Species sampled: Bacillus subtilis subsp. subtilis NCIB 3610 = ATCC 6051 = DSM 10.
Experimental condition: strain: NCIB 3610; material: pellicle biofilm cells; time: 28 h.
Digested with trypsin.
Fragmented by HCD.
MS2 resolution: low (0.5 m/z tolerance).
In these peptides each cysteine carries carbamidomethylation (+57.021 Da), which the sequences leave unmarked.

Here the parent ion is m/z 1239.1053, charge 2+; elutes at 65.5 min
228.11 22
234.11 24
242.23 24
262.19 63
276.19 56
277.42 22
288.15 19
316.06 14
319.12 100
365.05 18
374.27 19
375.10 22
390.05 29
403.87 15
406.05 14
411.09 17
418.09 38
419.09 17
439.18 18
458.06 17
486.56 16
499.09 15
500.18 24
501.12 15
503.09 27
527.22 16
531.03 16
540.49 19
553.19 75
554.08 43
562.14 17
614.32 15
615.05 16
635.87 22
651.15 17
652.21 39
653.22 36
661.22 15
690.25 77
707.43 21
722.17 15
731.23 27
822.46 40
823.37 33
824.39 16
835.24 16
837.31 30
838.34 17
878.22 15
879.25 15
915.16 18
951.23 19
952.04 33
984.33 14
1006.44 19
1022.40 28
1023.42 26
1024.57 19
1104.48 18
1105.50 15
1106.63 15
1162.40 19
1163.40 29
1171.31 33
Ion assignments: y2+ = 276.19; b4+ = 375.10; y3+ = 439.18; y4+ = 553.19; y5+ = 652.21; b7-H2O+ = 731.23; y7+ = 822.46; y9+ = 1022.40; b10+ = 1104.48; b10+ 13C = 1105.50
Leading candidate: AVFGCTLQQVFGM[+15.9949]AEGLVNYTR
Confidence: 90%
Next best: none
Modified residues: oxidation on M13
Chemical formula: C109H169N29O33S2
Mass error: +3.3 ppm
Bond coverage: 8 of 21
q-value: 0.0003
Protein: 2,3-dihydroxybenzoate-AMP ligase (dhbE, P40871)
Taxon: Bacillus subtilis
Residues the ladder does not order: A1-G4, C5-V10, F11-M13, A14-E15, G16-L17, T21-R22